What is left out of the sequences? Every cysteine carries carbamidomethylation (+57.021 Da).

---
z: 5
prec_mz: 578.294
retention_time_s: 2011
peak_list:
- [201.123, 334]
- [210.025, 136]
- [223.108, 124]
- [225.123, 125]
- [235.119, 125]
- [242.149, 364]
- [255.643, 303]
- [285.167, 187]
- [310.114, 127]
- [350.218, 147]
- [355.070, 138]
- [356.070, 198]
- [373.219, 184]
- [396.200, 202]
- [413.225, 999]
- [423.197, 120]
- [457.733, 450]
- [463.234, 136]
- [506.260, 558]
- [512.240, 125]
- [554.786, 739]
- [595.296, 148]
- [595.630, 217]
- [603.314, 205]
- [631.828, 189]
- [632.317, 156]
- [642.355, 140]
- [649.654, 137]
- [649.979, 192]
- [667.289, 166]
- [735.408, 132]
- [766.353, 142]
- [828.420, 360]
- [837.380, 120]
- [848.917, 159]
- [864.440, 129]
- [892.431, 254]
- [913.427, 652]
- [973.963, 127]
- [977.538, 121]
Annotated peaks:
| m/z | ion |
|---|---|
| 373.219 | y3 +PTR |
| 735.408 | y6 +YAK |
| 977.538 | y8 +IE |
| 848.917 | y14^2 |
| 892.431 | y15^2 +S |
| 595.296 | y15^3 |
| 973.963 | y16^2 +Y |
| 649.654 | y16^3 |
| 642.355 | b7 |
| 828.420 | b9 +AD |
| 595.630 | y15^3 isotope |
Ranking:
- AKASLNGADIYSGCCTLKIEYAKPTR [90%]
PTMs: only the fixed ones
Molecular formula: C124H203N35O40S2
Cleavages seen: 8 of 25
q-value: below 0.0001
Protein: Heterogeneous nuclear ribonucleoprotein L (HNRNPL, P14866)
Measured neutral mass: 2886.434 Da

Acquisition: Taxonomy: Homo sapiens. Protein cleavage by trypsin.